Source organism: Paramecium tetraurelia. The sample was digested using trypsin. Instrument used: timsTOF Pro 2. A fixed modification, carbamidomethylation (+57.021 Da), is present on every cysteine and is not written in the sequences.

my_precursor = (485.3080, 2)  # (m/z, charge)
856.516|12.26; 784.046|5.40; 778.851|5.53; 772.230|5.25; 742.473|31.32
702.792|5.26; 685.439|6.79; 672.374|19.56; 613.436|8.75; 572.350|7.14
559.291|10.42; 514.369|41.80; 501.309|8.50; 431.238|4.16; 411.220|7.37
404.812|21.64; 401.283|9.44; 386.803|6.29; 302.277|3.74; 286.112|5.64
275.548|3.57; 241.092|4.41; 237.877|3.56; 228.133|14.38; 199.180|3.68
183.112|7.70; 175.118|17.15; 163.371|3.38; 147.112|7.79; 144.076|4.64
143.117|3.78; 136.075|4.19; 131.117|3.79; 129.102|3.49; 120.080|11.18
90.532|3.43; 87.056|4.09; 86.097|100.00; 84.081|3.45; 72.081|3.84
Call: LNEVILLR
P(correct): 95%
Other possibilities: n/a
Formula: C44H80N12O12 | Calculated monoisotopic mass: 968.6019 Da | Precursor mass error: -0.4 ppm | Matched intensity: 56%
Peak labels:
  72.081 immonium V
  86.097 immonium L/I
  87.056 immonium N
  175.118 y1
  228.133 b2
  401.283 y3
  514.369 y4
  613.436 y5
  742.473 y6
  856.516 y7